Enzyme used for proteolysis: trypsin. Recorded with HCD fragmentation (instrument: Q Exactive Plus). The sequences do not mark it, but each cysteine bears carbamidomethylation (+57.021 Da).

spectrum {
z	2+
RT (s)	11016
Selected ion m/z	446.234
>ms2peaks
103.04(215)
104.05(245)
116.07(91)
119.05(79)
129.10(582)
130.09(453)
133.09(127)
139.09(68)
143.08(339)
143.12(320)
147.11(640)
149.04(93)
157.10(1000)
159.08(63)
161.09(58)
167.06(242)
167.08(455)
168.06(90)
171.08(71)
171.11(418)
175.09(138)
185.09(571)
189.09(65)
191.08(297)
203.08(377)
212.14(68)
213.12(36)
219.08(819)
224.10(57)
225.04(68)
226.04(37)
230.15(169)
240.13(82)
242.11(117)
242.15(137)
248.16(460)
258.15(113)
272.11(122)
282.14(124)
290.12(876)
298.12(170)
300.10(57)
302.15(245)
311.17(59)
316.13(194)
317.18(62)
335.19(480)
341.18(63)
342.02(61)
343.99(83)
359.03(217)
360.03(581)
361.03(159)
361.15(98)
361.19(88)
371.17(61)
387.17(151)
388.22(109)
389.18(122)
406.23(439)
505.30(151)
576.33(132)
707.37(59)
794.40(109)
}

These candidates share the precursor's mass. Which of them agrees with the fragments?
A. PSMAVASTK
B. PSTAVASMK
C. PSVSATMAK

A
Compare the matched b and y ions: 10 for A, 4 for B and 4 for C.

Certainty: almost certain
Labelled peaks: {"104.05": "imm. M", "129.10": "y1-H2O", "130.09": "y1-NH3", "143.12": "internal-AV-CO", "147.11": "y1", "157.10": "a2", "159.08": "internal-AS", "161.09": "internal-ST-CO", "167.08": "b2-H2O", "171.08": "internal-ST-H2O", "171.11": "internal-AV", "175.09": "internal-MA-CO", "185.09": "b2", "189.09": "internal-ST", "191.08": "internal-SM-CO", "203.08": "internal-MA", "219.08": "internal-SM", "230.15": "y2-H2O", "240.13": "internal-VAS-H2O", "242.15": "internal-AVA", "248.16": "y2", "258.15": "internal-VAS", "272.11": "internal-SMA-H2O", "290.12": "internal-SMA", "298.12": "b3-H2O", "302.15": "internal-MAV", "316.13": "b3", "317.18": "y3-H2O", "335.19": "y3", "387.17": "b4", "388.22": "y4-H2O", "389.18": "internal-SMAV", "406.23": "y4", "505.30": "y5", "576.33": "y6", "707.37": "y7"}